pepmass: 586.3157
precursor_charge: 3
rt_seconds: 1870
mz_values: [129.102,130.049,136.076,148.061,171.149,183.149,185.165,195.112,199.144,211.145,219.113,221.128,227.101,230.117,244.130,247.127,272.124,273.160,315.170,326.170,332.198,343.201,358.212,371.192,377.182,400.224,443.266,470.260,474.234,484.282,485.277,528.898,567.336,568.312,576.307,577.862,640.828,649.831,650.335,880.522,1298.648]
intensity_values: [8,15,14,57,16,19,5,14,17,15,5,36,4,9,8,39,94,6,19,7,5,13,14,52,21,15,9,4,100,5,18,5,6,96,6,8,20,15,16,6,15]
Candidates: {"VKTHTTIVSDSELVVE": "strong, 90%"}
PTMs: none | Formula: C76H129N19O28 | Mass error: -0.1 ppm | Intensity explained: 25% | Backbone bonds with an ion: 6 of 15 | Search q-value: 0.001
Peak annotations: 148.061 = y1 +E, 247.127 = y2 +V, 567.336 = b5, 880.522 = b8 +TIV, 484.282 = b9(2+) +S, 1298.648 = b12 +DSE, 649.831 = b12(2+), 130.049 = y1-18, 211.145 = b2-17, 576.307 = b11-18(2+), 640.828 = b12-18(2+), 650.335 = b12(2+) iso1

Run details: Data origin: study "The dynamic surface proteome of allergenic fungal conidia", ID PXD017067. The study profiles surface-exposed and secreted proteins of allergenic fungal conidia by trypsin shaving, comparing the Aspergillus fumigatus surface proteome across growth temperatures and germination stages, and extends the comparison to Alternaria alternata, Penicillium rubens and Cladosporium herbarum. Sample details: material: resting conidia. Digestion: trypsin. Instrument for these spectra: Q Exactive.